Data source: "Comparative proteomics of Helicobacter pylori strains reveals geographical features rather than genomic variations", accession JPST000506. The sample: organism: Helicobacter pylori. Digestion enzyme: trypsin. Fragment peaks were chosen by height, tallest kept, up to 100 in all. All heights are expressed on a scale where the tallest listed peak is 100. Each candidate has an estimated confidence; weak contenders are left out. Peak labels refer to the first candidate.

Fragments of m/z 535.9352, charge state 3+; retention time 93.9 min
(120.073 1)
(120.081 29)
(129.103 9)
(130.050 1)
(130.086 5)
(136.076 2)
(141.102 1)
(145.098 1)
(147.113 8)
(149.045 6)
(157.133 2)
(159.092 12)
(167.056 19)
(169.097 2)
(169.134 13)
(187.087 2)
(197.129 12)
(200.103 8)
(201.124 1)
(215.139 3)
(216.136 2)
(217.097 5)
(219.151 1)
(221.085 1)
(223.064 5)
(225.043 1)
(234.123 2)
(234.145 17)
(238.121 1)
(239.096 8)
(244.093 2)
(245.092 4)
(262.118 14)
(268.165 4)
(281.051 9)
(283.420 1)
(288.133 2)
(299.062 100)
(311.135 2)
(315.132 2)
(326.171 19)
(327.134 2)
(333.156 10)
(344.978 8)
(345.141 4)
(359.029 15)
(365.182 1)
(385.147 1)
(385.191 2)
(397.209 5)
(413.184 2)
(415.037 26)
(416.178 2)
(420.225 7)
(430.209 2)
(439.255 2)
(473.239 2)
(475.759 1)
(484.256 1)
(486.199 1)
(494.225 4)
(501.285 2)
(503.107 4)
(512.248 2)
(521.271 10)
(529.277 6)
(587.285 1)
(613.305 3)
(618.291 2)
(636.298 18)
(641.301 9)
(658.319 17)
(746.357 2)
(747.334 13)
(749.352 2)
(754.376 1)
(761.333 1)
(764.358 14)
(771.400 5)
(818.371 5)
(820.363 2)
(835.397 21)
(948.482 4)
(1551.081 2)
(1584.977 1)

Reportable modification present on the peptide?
No, there is none to report.

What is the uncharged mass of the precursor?
Evaluating 3 × (m/z − 1.00728) gives 1604.784 Da.

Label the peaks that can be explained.
imm(F) at 120.081 | y1-H2O at 129.103 | y1-NH3 at 130.086 | internal-AP-CO at 141.102 | y1 at 147.113 | imm(W) at 159.092 | internal-AP at 169.097 | internal-PV-CO at 169.134 | internal-PV at 197.129 | internal-AQ at 200.103 | y2-H2O at 216.136 | a2 at 234.123 | y2 at 234.145 | internal-QD at 244.093 | b2-NH3 at 245.092 | b2 at 262.118 | internal-APV at 268.165 | internal-TW at 288.133 | internal-AQD at 315.132 | internal-PVE at 326.171 | b3 at 333.156 | internal-QDT at 345.141 | internal-APVE at 397.209 | b4-NH3 at 413.184 | internal-AQDT at 416.178 | y3 at 420.225 | b4 at 430.209 | internal-PVEI at 439.255 | a5 at 501.285 | b5-NH3 at 512.248 | y4 at 521.271 | b5 at 529.277 | y5-H2O at 618.291 | y5 at 636.298 | b6 at 658.319 | y6-NH3 at 747.334 | b7-NH3 at 754.376 | y6 at 764.358 | b7 at 771.400 | y7-NH3 at 818.371 | y7 at 835.397 | y8 at 948.482

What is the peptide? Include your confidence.
FNAPVEIAQDTWSK
How sure: almost certain, 99%

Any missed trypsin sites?
None present.

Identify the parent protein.
ATP synthase F0F1 subunit delta (BCM300_01432, A0A238GX98, Helicobacter pylori), residues 134 to 147; number of other genes with the same peptide: 20.

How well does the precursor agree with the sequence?
theoretical_mz=535.9351; error=+0.2 ppm.

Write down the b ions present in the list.
b2, b3, b4, b5, b6 and b7.